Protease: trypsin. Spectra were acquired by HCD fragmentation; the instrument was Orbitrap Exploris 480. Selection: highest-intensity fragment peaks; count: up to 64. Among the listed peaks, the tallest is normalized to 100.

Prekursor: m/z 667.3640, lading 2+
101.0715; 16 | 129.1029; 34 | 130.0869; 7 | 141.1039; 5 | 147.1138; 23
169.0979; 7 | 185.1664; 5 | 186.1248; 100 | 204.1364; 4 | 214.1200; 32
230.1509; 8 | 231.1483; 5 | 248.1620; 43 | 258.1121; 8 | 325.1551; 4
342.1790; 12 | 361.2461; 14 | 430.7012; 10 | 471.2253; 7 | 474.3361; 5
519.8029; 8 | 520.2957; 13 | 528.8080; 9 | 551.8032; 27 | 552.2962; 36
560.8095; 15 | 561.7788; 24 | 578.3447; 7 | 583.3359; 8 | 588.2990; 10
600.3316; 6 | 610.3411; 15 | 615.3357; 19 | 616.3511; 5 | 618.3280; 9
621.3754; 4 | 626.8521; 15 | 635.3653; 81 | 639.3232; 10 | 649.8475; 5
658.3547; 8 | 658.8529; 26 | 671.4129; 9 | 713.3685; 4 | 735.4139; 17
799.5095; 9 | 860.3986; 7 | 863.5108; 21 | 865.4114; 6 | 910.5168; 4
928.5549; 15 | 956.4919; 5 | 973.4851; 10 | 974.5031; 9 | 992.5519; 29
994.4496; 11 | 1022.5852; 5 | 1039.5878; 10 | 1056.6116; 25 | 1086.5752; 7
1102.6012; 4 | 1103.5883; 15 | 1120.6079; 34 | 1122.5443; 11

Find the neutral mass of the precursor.
Multiplying (m/z − 1.00728) by 2 gives a neutral mass of 1332.713 Da.

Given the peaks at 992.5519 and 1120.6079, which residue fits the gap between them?
Gap 128.0560: glutamine (Q), residue mass 128.0586.

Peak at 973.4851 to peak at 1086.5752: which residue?
The gap equals 113.0901 and corresponds to leucine or isoleucine (L/I), which has a residue mass of 113.0841.

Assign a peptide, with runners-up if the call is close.
NVQEKNM(ox)LLTK (confidence 0.99)

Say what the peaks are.
147.1138 [y1], 248.1620 [y2], 361.2461 [y3], 474.3361 [y4], 621.3754 [y5], 735.4139 [y6], 863.5108 [y7], 992.5519 [y8], 1120.6079 [y9], 560.8095 [y9++], 610.3411 [y10++], 214.1200 [b2], 342.1790 [b3], 471.2253 [b4], 713.3685 [b6], 860.3986 [b7], 430.7012 [b7++], 973.4851 [b8], 1086.5752 [b9], 129.1029 [y1-H2O], 130.0869 [y1-NH3], 230.1509 [y2-H2O], 671.4129 [y6-CH4SO], 799.5095 [y7-CH4SO], 928.5549 [y8-CH4SO], 1056.6116 [y9-CH4SO], 1102.6012 [y9-H2O], 1103.5883 [y9-NH3], 528.8080 [y9-CH4SO++], 551.8032 [y9-H2O++], 552.2962 [y9-NH3++], 578.3447 [y10-CH4SO++], 325.1551 [b3-NH3], 186.1248 [a2], 635.3653 [p-CH4SO++], 658.3547 [p-H2O++], 658.8529 [p-NH3++], 258.1121 [int QE], 101.0715 [immonium Q]
Probably mixed in: VLKENYPESAGK (2+), giving 204.1364 [y2], 588.2990 [y6], 865.4114 [y8], 994.4496 [y9], 1122.5443 [y10]